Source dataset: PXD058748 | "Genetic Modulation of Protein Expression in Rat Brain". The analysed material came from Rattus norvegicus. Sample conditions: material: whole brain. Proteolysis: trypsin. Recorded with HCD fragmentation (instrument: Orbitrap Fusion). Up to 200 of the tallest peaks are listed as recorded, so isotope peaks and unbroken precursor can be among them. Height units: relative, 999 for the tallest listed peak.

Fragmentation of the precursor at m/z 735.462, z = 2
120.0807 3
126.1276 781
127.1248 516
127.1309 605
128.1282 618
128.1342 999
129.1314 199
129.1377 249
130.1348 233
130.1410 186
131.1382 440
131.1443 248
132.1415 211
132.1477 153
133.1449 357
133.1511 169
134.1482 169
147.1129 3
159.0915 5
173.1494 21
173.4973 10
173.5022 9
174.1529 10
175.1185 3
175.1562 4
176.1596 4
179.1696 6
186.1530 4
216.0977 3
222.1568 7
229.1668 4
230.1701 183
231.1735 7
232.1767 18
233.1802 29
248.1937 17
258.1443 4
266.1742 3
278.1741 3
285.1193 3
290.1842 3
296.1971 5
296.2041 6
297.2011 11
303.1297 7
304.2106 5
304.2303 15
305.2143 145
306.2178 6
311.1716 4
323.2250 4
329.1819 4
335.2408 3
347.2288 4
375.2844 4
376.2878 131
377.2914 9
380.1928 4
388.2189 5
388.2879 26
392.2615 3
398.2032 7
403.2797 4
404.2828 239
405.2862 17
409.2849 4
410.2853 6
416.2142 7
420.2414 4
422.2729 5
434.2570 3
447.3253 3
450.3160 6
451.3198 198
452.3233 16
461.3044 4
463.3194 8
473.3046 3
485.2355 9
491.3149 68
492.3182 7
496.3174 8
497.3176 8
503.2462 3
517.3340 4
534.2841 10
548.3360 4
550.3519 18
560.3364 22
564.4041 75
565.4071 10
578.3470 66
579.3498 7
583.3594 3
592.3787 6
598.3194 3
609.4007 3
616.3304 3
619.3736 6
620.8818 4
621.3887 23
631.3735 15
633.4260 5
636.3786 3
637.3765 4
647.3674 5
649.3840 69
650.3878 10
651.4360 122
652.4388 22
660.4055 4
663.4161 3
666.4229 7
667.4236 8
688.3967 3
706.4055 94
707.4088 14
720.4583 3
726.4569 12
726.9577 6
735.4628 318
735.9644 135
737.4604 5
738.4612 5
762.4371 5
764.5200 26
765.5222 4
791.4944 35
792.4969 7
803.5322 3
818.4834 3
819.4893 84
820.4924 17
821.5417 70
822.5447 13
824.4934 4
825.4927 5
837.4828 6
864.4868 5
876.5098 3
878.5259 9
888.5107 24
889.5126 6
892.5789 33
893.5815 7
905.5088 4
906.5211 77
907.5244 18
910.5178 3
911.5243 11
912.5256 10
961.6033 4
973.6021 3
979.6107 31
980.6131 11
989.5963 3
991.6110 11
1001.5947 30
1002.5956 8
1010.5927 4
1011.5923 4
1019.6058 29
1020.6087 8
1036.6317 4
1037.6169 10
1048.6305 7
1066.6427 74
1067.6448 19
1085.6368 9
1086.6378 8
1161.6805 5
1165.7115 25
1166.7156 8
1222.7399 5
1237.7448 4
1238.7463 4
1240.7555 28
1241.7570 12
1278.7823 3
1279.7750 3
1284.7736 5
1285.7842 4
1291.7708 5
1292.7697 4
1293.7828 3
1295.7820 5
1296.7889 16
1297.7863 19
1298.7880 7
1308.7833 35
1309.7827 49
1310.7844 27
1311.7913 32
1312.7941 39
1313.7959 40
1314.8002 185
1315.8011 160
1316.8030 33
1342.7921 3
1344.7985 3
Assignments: 126.1276 reporter, 127.1248 reporter, 127.1309 reporter, 128.1282 reporter, 128.1342 reporter, 129.1314 reporter, 129.1377 reporter, 130.1348 reporter, 130.1410 reporter, 131.1382 reporter, 131.1443 reporter, 132.1415 reporter, 132.1477 reporter, 133.1449 reporter, 133.1511 reporter, 134.1482 reporter, 216.0977 int(SAG), 258.1443 int(GLS), 303.1297 int(SSAG), 305.2143 tag ion, 306.2178 tag ion iso1, 329.1819 int(SAGL), 376.2878 a1, 377.2914 a1 iso1, 404.2828 b1, 405.2862 b1 iso1, 451.3198 y1, 452.3233 y1 iso1, 463.3194 a2, 473.3046 b2-H2O, 491.3149 b2, 492.3182 b2 iso1, 550.3519 a3, 560.3364 b3-H2O, 564.4041 y2, 565.4071 y2 iso1, 578.3470 b3, 579.3498 b3 iso1, 621.3887 a4, 631.3735 b4-H2O, 633.4260 y3-H2O, 649.3840 b4, 650.3878 b4 iso1, 651.4360 y3, 652.4388 y3 iso1, 688.3967 b5-H2O, 706.4055 b5, 707.4088 b5 iso1, 726.4569 prec-H2O++, 726.9577 prec-H2O++ iso1, 735.4628 prec++, 735.9644 prec++ iso1, 764.5200 y4, 765.5222 y4 iso1, 791.4944 a6, 792.4969 a6 iso1, 803.5322 y5-H2O, 819.4893 b6, 820.4924 b6 iso1, 821.5417 y5, 822.5447 y5 iso1, 878.5259 a7, 888.5107 b7-H2O, 889.5126 b7-H2O iso1, 892.5789 y6, 893.5815 y6 iso1, 906.5211 b7, 907.5244 b7 iso1, 961.6033 y7-H2O, 979.6107 y7, 980.6131 y7 iso1, 991.6110 a8, 1001.5947 b8-H2O, 1002.5956 b8-H2O iso1, 1019.6058 b8, 1020.6087 b8 iso1, 1048.6305 y8-H2O, 1066.6427 y8, 1067.6448 y8 iso1
Peptide call: [TMTpro]-VSSAGLSLK[TMTpro] [firm]
Modifications: a TMTpro tag on the N-terminus and a TMTpro tag on K9
Formula: C53[13C]14H118N12[15N]4O19
Calculated monoisotopic mass: 1468.9110 Da
Share of listed intensity explained: 85%
Bonds covered: 8 of 8
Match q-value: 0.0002
Protein: Alpha-internexin (Ina, P23565)
Position in protein: 439-447
Organism: Rattus norvegicus
Neutral mass: 1468.909 Da